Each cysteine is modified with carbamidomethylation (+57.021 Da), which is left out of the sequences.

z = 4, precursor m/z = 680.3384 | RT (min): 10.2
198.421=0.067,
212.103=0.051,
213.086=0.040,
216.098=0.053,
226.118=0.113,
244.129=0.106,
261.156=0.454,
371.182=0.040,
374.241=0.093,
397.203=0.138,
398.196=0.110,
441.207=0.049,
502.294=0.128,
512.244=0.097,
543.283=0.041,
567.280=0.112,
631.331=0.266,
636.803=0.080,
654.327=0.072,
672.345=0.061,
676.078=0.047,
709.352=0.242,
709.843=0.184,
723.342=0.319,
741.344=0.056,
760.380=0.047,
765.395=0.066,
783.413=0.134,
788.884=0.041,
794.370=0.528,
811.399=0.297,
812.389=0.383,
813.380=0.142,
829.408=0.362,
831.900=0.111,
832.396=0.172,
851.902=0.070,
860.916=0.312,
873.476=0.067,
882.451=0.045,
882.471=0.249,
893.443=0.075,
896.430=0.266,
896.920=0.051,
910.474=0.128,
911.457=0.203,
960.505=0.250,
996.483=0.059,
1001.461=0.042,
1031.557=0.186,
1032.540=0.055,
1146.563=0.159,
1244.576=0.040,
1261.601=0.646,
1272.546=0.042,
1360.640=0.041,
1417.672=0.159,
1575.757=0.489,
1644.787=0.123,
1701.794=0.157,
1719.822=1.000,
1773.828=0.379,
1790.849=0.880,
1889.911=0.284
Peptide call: QTGKQQSAVAGSGTGVDDASNKEQINK [99%]
PTMs: none | Mass error: +1.1 ppm | Explained intensity: 71% | Backbone bonds with an ion: 18 of 26 | Organism: Sordaria macrospora | Observed mass: 2717.324 Da
Peak identities:
198.421=0.067 <none>,
212.103=0.051 <b2-H2O+>,
213.086=0.040 <b2-NH3+>,
216.098=0.053 <internal-QS>,
226.118=0.113 <none>,
244.129=0.106 <y2-NH3+>,
261.156=0.454 <y2+>,
371.182=0.040 <b7-NH3++>,
374.241=0.093 <y3+>,
397.203=0.138 <none>,
398.196=0.110 <b4-NH3+>,
441.207=0.049 <none>,
502.294=0.128 <y4+>,
512.244=0.097 <none>,
543.283=0.041 <b5+>,
567.280=0.112 <none>,
631.331=0.266 <y5+>,
636.803=0.080 <none>,
654.327=0.072 <y20+++>,
672.345=0.061 <none>,
676.078=0.047 <precursor-NH3++++>,
709.352=0.242 <y13++>,
709.843=0.184 <none>,
723.342=0.319 <none>,
741.344=0.056 <b7-NH3+>,
760.380=0.047 <none>,
765.395=0.066 <none>,
783.413=0.134 <none>,
788.884=0.041 <none>,
794.370=0.528 <none>,
811.399=0.297 <y24+++>,
812.389=0.383 <b8-NH3+>,
813.380=0.142 <none>,
829.408=0.362 <b8+>,
831.900=0.111 <y16++>,
832.396=0.172 <y16++ 13C>,
851.902=0.070 <y17-NH3++>,
860.916=0.312 <none>,
873.476=0.067 <y7+>,
882.451=0.045 <none>,
882.471=0.249 <none>,
893.443=0.075 <none>,
896.430=0.266 <none>,
896.920=0.051 <none>,
910.474=0.128 <b9-H2O+>,
911.457=0.203 <b9-NH3+>,
960.505=0.250 <y8+>,
996.483=0.059 <none>,
1001.461=0.042 <none>,
1031.557=0.186 <y9+>,
1032.540=0.055 <none>,
1146.563=0.159 <y10+>,
1244.576=0.040 <y11-NH3+>,
1261.601=0.646 <y11+>,
1272.546=0.042 <none>,
1360.640=0.041 <none>,
1417.672=0.159 <y13+>,
1575.757=0.489 <y15+>,
1644.787=0.123 <y16-H2O+>,
1701.794=0.157 <y17-H2O+>,
1719.822=1.000 <y17+>,
1773.828=0.379 <y18-NH3+>,
1790.849=0.880 <y18+>,
1889.911=0.284 <y19+>

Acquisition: Sample species: Sordaria macrospora. Recorded for this sample: strain: R19027 (wild type); genotype: wild type; genome: PRJNA391581; material: mycelium; time: 7 days; medium: BMM liquid medium; method: trypsin digestion, pH 8. The protease here was trypsin.